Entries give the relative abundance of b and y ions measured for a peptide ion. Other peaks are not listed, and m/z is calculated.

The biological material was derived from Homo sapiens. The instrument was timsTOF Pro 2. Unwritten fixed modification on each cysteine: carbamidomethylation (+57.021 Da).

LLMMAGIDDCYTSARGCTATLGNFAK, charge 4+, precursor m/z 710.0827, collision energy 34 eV
227.175 = 89 b2
358.216 = 84 b3
489.256 = 42 b4
560.294 = 39 b5
878.397 = 81 b16²⁺
939.435 = 21 y17²⁺
996.949 = 58 y18²⁺
1054.462 = 100 y19²⁺
1111.004 = 100 y20²⁺
1139.515 = 18 y21²⁺
1139.551 = 18 y11
1151.520 = 63 b21²⁺
1175.034 = 68 y22²⁺

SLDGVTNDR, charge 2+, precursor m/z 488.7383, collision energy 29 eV
290.146 = 8 y2
316.150 = 18 b3
373.172 = 14 b4
404.189 = 22 y3
505.237 = 47 y4
604.305 = 22 y5
661.326 = 64 y6
776.353 = 100 y7
889.437 = 3 y8

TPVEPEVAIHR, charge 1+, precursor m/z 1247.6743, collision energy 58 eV
298.176 = 43 b3
312.178 = 19 y2
425.262 = 34 y3
427.219 = 53 b4
496.299 = 32 y4
524.271 = 47 b5
595.367 = 55 y5
653.314 = 34 b6
724.410 = 32 y6
752.383 = 31 b7
821.463 = 100 y7
823.420 = 31 b8
936.504 = 80 b9
1049.574 = 28 y9
1073.563 = 34 b10

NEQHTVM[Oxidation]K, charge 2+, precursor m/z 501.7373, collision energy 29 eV
294.148 = 97 y2
372.151 = 76 b3
494.264 = 29 y4
509.210 = 61 b4
610.258 = 29 b5
631.323 = 82 y5
759.382 = 100 y6
888.424 = 87 y7

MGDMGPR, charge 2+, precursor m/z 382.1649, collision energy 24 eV
272.172 = 26 y2
304.096 = 12 b3
329.193 = 34 y3
460.234 = 48 y4
575.261 = 22 y5
632.282 = 100 y6

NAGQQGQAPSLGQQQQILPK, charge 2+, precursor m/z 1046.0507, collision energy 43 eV
244.166 = 100 y2
357.250 = 23 y3
371.167 = 54 b4
470.334 = 53 y4
499.226 = 42 b5
556.247 = 50 b6
684.306 = 28 b7
755.343 = 52 b8
982.568 = 40 y8
1039.589 = 27 y9
1152.674 = 11 y10
1336.758 = 42 y12

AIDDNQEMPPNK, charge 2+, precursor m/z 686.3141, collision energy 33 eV
261.156 = 19 y2
358.208 = 32 y3
415.182 = 20 b4
455.261 = 100 y4
529.225 = 32 b5
586.302 = 49 y5
657.284 = 18 b6
715.344 = 31 y6
786.326 = 21 b7
843.403 = 33 y7
917.367 = 19 b8
957.446 = 12 y8
1072.473 = 11 y9
1111.472 = 10 b10
1187.500 = 31 y10